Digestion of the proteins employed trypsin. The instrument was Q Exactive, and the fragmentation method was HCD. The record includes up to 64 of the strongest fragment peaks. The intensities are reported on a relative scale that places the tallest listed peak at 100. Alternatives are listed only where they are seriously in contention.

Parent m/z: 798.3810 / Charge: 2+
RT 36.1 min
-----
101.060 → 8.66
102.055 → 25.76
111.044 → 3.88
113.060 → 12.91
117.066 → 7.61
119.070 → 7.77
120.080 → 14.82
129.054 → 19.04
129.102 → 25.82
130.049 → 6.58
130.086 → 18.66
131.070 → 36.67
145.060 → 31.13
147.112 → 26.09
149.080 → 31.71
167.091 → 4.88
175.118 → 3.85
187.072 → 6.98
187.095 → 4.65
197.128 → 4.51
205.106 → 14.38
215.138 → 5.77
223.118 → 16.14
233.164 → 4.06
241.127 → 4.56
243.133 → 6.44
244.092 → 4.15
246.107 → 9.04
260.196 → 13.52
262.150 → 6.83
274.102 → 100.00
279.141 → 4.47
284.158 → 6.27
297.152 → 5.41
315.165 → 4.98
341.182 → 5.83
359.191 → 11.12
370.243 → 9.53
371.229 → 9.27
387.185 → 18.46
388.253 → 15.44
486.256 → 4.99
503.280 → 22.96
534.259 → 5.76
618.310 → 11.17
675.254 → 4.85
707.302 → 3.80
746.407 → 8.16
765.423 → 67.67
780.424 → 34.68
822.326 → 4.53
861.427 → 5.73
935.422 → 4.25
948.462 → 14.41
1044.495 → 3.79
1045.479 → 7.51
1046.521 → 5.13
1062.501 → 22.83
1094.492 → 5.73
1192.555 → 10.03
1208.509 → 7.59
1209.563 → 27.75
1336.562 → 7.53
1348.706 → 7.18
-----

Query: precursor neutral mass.
(m/z − 1.00728) × 2 = 1594.747 Da.

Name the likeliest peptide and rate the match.
* SGEIFNSDKDN(+0.98)QIK (confidence 99%)

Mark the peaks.
102.055: imm. E | 117.066: a2 | 120.080: imm. F | 129.102: y1-H2O | 130.086: y1-NH3 | 145.060: b2 | 147.112: y1 | 187.072: int(GE) | 215.138: int(EI-CO) | 243.133: int(EI) | 244.092: int(N(+0.98)Q) | 246.107: a3 | 260.196: y2 | 274.102: b3 | 359.191: a4 | 370.243: y3-H2O | 371.229: y3-NH3 | 387.185: b4 | 388.253: y3 | 486.256: y4-NH3 | 503.280: y4 | 534.259: b5 | 618.310: y5 | 746.407: y6 | 861.427: y7 | 948.462: y8 | 1044.495: y9-H2O | 1045.479: y9-NH3 | 1062.501: y9 | 1192.555: y10-NH3 | 1208.509: b11 | 1209.563: y10 | 1336.562: b12

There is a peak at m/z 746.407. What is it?
The annotation at m/z 746.407 is y6, which stands for the last 6 residues (KDNQIK), charge 1+.